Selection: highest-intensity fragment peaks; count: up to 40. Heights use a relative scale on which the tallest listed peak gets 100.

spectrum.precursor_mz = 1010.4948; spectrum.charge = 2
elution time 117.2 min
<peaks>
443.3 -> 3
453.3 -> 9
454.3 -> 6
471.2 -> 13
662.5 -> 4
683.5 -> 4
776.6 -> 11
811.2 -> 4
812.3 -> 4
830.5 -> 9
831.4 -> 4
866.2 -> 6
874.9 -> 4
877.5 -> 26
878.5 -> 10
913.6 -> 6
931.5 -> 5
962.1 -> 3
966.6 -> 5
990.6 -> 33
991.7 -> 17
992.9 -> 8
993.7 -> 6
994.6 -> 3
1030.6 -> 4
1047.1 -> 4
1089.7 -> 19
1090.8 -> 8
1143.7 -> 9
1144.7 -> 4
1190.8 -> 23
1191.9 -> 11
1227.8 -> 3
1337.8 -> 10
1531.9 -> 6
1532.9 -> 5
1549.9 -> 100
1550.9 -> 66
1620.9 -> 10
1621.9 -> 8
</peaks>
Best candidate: VGDQAPDFTVLTNSLE[Carbamidomethyl]EK [35%] or VGDQAPDFTVLTNSLEE[Carbamidomethyl]K [35%]
Too few site-determining ions to place the modification firmly.
Measured neutral mass: 2018.975 Da
Annotated peaks, assuming the first: 443.3 a5, 453.3 b5-H2O, 471.2 b5, 662.5 y5, 683.5 b7, 776.6 y6, 811.2 y14++, 830.5 b8, 831.4 b8 isotope, 866.2 y15-H2O++, 877.5 y7, 878.5 y7 isotope, 913.6 b9-H2O, 931.5 b9, 990.6 y8, 991.7 y8 isotope, 1030.6 b10, 1089.7 y9, 1090.8 y9 isotope, 1143.7 b11, 1144.7 b11 isotope, 1190.8 y10, 1191.9 y10 isotope, 1227.8 b12-NH3, 1337.8 y11, 1531.9 y13-H2O, 1549.9 y13, 1550.9 y13 isotope, 1620.9 y14, 1621.9 y14 isotope

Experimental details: The origin of the sample is Bacillus subtilis subsp. subtilis str. 168. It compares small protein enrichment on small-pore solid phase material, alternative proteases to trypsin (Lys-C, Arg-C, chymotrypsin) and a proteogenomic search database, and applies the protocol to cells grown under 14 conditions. The sample: strain: 168 trp+; material: cells; extract: trypsin digest; method: LTQ Orbitrap Elite, CID. Enzyme used for proteolysis: trypsin. Fragmentation: CID. Fragment masses are of low resolution, good to about 0.5 m/z.